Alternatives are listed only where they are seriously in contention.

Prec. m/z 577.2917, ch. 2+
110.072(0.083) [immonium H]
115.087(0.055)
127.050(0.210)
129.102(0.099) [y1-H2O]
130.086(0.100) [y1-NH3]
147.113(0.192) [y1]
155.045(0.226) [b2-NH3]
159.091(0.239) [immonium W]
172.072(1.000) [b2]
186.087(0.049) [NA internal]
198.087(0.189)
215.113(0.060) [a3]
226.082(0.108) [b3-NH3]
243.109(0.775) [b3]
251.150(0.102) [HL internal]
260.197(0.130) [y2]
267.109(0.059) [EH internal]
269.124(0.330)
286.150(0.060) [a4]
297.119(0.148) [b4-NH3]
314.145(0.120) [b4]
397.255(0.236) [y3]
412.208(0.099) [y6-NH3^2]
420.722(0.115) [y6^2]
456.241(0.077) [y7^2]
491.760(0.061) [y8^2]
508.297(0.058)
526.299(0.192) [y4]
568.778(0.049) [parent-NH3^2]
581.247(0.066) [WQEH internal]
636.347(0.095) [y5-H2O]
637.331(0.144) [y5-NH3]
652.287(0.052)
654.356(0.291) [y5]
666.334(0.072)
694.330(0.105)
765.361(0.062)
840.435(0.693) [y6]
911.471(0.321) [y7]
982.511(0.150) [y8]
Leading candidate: GNAAWQEHLK
Reliability: 0.99
Mods: none
Elemental formula: C51H76N16O15
Precursor mass error: +1.1 ppm
Intensity explained: 84%
Bond coverage: 8 of 9
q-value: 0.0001
Order not fixed by the main ion series: G1-N2

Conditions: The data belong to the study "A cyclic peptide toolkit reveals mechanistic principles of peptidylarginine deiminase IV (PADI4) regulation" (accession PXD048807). The sample originates from Mus musculus. The sample: strain: E14 mouse embryonic stem cells; material: cell lysate; genotype: stable expression of human PADI4; extract: cyclic peptide pull-down. Protein cleavage by trypsin. Acquired on Q Exactive with HCD.